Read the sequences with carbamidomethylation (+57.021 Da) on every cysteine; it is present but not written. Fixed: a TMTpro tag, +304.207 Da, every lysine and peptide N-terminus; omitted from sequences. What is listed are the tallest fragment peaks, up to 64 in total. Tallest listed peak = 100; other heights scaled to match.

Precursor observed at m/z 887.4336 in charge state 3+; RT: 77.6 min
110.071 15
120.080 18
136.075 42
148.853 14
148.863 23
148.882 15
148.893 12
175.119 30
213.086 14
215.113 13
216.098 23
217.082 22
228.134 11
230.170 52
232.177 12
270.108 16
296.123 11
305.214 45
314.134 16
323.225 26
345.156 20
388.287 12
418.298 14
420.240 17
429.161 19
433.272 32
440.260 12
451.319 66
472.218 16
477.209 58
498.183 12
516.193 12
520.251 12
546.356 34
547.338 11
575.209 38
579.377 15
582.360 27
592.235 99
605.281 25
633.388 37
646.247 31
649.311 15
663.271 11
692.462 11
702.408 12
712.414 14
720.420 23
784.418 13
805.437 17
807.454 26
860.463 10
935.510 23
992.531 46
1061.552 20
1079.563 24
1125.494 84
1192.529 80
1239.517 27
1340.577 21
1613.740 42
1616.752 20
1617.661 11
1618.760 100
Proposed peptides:
1. QLSSSQGSYTVVQPTDDSLEQS (probable)
Chemical formula: C105[13C]7H179N27[15N]2O45
Theoretical neutral mass: 2659.2785 Da
Share of listed intensity explained: 27%
From protein: FERM domain-containing protein 8 (Frmd8, Q3UFK8)
Protein positions: 445-466
Species: Mus musculus
Measured neutral mass: 2659.279 Da
Residues the ladder does not order: Y9-S22
Peak identities:
110.071 15 ?
120.080 18 ?
136.075 42 Imm-Y
148.853 14 ?
148.863 23 ?
148.882 15 ?
148.893 12 ?
175.119 30 ?
213.086 14 ?
215.113 13 ?
216.098 23 y2-H2O
217.082 22 y2-NH3
228.134 11 ?
230.170 52 ?
232.177 12 ?
270.108 16 ?
296.123 11 PTD-H2O internal
305.214 45 tag ion
314.134 16 PTD internal
323.225 26 ?
345.156 20 ?
388.287 12 ?
418.298 14 ?
420.240 17 ?
429.161 19 PTDD internal
433.272 32 b1
440.260 12 ?
451.319 66 ?
472.218 16 ?
477.209 58 ?
498.183 12 ?
516.193 12 PTDDS internal
520.251 12 ?
546.356 34 b2
547.338 11 ?
575.209 38 ?
579.377 15 ?
582.360 27 ?
592.235 99 ?
605.281 25 ?
633.388 37 b3
646.247 31 ?
649.311 15 ?
663.271 11 ?
692.462 11 ?
702.408 12 b4-H2O
712.414 14 ?
720.420 23 b4
784.418 13 ?
805.437 17 ?
807.454 26 b5
860.463 10 ?
935.510 23 b6
992.531 46 b7
1061.552 20 b8-H2O
1079.563 24 b8
1125.494 84 ?
1192.529 80 ?
1239.517 27 ?
1340.577 21 ?
1613.740 42 ?
1616.752 20 ?
1617.661 11 ?
1618.760 100 ?

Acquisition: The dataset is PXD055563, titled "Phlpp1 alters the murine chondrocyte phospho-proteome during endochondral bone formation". The sample under study is from Mus musculus. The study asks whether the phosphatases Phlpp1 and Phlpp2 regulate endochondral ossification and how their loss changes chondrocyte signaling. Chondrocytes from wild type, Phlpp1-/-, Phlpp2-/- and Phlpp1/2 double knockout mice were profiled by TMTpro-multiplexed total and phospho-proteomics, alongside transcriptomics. Experimental condition: material: chondrocytes; extract: total protein (unenriched); fraction: 04. Digest: trypsin. Acquisition was done on Orbitrap Fusion Lumos.